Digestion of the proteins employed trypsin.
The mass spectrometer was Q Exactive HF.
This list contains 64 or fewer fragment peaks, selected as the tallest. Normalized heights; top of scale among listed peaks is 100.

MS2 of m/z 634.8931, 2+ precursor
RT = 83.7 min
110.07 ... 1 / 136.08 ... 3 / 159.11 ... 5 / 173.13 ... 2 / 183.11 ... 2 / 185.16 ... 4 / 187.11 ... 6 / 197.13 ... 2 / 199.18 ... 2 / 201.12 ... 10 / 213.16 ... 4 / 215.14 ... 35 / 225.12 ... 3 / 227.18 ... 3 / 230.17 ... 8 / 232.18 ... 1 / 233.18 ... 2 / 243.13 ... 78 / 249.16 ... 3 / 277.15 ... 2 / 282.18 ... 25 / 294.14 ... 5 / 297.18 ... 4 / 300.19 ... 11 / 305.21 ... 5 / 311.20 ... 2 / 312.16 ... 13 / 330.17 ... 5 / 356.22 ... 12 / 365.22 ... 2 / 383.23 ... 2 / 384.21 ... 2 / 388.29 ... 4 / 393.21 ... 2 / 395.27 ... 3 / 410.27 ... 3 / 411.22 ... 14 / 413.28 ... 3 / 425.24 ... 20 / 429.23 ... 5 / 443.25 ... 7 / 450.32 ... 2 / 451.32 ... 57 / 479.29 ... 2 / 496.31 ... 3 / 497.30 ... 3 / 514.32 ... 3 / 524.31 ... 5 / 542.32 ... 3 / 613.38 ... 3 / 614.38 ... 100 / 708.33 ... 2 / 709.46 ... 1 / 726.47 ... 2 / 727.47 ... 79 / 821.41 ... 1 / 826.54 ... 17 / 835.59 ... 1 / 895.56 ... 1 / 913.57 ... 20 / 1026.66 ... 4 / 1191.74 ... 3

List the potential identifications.
LELSVLYK[+304.2071] - almost certain, 99%

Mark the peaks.
614.38 [y2], 727.47 [y3], 243.13 [b2], 451.32 [y1], 215.14 [a2], 282.18 [internal LSV-H2O], 425.24 [b4-H2O], 913.57 [y5], 826.54 [y4], 312.16 [internal ELS-H2O], 356.22 [b3], 300.19 [internal LSV], 201.12 [internal LS], 443.25 [b4], 187.11 [internal SV], 305.21 [tag ion], 524.31 [b5-H2O], 159.11 [internal SV-CO], 330.17 [internal ELS], 429.23 [internal ELSV], 185.16 [internal VL-CO], 213.16 [internal VL], 1026.66 [y6], 136.08 [immonium Y], 514.32 [a5], 413.28 [internal LSVL], 249.16 [internal LY-CO], 225.12 [b2-H2O], 542.32 [b5], 173.13 [internal LS-CO], 183.11 [internal LS-H2O], 277.15 [internal LY], 895.56 [y5-H2O], 709.46 [y3-H2O]

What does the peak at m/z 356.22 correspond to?
It is b3 at m/z 356.22: the first 3 residues (LEL), charge 1+.

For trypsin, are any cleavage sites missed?
Count: 0.

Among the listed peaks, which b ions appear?
b2, b3, b4 and b5.

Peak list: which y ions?
y1, y2, y3, y4, y5 and y6.